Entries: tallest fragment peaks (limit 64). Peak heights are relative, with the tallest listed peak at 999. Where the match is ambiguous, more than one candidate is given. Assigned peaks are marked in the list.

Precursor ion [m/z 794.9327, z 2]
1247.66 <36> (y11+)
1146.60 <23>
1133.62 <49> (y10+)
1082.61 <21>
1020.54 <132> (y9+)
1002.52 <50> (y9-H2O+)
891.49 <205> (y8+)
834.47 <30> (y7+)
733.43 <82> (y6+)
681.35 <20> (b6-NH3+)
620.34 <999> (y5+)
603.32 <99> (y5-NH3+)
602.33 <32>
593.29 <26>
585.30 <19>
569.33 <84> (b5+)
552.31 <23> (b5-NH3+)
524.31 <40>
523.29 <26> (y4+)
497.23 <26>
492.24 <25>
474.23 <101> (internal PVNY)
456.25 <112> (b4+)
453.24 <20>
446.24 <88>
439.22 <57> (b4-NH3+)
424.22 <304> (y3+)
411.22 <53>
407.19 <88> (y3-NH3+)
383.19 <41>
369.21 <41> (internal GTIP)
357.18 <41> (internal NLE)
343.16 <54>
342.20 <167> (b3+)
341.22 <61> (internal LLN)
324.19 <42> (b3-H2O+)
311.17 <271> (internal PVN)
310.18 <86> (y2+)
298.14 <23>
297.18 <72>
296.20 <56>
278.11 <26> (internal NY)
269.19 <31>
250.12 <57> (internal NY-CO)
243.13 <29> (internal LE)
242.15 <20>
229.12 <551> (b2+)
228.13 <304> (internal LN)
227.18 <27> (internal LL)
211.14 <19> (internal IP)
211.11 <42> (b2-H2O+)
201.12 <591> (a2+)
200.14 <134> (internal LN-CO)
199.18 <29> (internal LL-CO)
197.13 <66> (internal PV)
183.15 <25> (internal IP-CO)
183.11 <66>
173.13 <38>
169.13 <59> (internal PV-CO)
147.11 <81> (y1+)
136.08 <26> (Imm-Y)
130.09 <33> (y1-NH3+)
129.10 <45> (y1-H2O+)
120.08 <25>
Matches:
1. DLLNLEGTIPVNYK | firm, 99%
Mods: none; Elemental formula: C72H117N17O23; Calculated monoisotopic mass: 1587.8508 Da; Error: +0.0 ppm; Matched intensity: 87%; Residues the ladder does not order: D1-L2

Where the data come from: The study covers Spodoptera frugiperda and Trichoplusia ni. Sample details: strain: Sf21; material: cells; extract: tryptic peptides, high pH reversed-phase prefractionated; method: MaxQuant Andromeda peak list, HCD FTMS. The proteins had been digested by trypsin. Note that fragments of known charge are reported as if singly charged.